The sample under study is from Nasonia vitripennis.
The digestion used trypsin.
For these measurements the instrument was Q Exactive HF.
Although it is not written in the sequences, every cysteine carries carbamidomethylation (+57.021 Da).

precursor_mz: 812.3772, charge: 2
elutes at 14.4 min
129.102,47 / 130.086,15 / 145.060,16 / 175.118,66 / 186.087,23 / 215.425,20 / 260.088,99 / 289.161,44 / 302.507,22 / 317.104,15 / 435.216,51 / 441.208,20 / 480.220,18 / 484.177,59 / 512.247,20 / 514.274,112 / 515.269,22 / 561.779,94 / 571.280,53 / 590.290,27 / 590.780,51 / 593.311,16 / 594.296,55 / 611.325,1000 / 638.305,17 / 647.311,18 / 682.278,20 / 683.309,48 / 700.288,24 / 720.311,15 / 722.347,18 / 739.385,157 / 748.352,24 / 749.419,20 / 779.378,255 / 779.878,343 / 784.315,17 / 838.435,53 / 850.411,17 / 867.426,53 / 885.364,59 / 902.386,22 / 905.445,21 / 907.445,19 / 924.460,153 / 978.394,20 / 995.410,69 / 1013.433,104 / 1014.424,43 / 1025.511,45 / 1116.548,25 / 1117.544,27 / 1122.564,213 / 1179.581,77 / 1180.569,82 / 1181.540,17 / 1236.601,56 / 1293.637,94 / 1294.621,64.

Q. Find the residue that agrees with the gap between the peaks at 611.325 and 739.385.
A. Here the gap is 128.060, a match for glutamine (Q) with its residue mass of 128.059.

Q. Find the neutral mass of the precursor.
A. From (m/z − 1.00728) × 2 we get 1622.740 Da.

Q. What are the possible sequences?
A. SGDAGGGPTGQQPPQNR (confident, 99%)

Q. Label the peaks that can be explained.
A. y5 (611.325), y10 (1122.564), y6 (739.385), y8 (924.460), y4 (514.274), b12 (1013.433), b3 (260.088), y10++ (561.779), y13 (1293.637), y11 (1179.581), b12-H2O (995.410), y1 (175.118), b7-H2O (484.177), b11 (885.364), y12 (1236.601), y5-NH3 (594.296), y7 (867.426), y9 (1025.511), y2 (289.161), y11++ (590.290), b9 (700.288), GQ internal (186.087), PTGQQ internal (512.247), b9-H2O (682.278), y8-NH3 (907.445), y6-NH3 (722.347), y13++ (647.311), y7-NH3 (850.411), y13-H2O++ (638.305), b2 (145.060)
Probably mixed in: VGREEPAVSM[+15.9949]DSSGGK/2 at m/z 811.38, with y5 (435.216), b5 (571.280), y8 (784.315), b8 (838.435)